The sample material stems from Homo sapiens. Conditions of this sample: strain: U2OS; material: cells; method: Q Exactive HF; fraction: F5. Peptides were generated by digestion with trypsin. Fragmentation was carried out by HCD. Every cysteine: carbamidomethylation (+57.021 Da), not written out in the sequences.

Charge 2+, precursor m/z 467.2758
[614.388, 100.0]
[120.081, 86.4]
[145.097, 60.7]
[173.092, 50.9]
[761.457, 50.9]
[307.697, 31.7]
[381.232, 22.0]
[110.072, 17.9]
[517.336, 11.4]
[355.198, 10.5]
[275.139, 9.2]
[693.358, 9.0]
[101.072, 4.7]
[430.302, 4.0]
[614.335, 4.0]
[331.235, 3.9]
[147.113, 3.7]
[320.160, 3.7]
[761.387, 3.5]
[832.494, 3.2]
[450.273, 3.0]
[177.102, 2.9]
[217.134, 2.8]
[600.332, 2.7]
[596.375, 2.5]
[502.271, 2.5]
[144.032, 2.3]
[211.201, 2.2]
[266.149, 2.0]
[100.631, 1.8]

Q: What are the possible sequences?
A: TAFPSVALK
Probability correct: 99%

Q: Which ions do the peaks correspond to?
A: y(6) 614.39 | immonium F 120.08 | a(2) 145.10 | b(2) 173.09 | y(7) 761.46 | y(6)^2 307.70 | y(7)^2 381.23 | y(5) 517.34 | int PSVA 355.20 | y(4) 430.30 | y(3) 331.24 | y(1) 147.11 | b(3) 320.16 | y(8) 832.49 | y(6)-H2O 596.38

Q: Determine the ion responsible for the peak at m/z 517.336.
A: m/z 517.336 is identified as y(5), representing the last 5 residues (SVALK), charge 1+.

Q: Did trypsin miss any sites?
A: The peptide contains none.